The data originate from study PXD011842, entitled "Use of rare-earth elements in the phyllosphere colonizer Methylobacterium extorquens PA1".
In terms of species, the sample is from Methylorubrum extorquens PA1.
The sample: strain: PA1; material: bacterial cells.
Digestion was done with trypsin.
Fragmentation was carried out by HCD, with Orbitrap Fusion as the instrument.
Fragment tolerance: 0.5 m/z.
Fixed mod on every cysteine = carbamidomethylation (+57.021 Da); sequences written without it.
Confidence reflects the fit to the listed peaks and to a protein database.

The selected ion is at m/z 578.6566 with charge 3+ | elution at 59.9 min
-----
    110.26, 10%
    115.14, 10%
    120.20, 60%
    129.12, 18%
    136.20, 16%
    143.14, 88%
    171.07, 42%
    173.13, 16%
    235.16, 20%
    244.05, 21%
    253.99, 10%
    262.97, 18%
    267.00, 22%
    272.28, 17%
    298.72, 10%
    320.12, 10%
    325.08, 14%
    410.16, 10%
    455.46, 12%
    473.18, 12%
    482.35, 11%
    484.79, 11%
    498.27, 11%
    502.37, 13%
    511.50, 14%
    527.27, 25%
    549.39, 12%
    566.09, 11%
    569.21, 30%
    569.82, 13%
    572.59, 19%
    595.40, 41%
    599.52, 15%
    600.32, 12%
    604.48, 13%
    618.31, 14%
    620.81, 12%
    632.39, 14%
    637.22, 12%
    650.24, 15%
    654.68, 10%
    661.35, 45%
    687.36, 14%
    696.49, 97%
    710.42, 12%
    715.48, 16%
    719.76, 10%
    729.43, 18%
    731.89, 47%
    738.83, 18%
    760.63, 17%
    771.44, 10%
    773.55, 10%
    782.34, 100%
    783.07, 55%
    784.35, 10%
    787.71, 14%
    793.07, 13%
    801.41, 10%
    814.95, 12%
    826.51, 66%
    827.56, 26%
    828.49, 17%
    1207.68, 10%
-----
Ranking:
1) AVTAALEDHPNITILR [0.99]
Theoretical neutral mass: 1732.9472 Da
Precursor mass error: +0.5 ppm
Bonds covered: 9 of 15
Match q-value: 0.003
Protein's organism: Methylorubrum extorquens
Stretches of unproven order: A1-V2, E7-D8, N11-I12, T13-R16
Peak identities: 143.14 = a2 | 171.07 = b2 | 244.05 = a3 | 325.08 = b4-H2O | 482.35 = y8++ | 502.37 = y4 | 527.27 = b6 | 572.59 = precursor-H2O+++ | 595.40 = y10-H2O++ | 604.48 = y10++ | 661.35 = y11++ | 687.36 = y12-H2O++ | 696.49 = y12++ | 729.43 = y6 | 731.89 = y13++ | 771.44 = b8 or b15-H2O++ | 773.55 = y14-H2O++ | 782.34 = y14++ | 826.51 = y7 | 827.56 = y7 isotope | 1207.68 = y10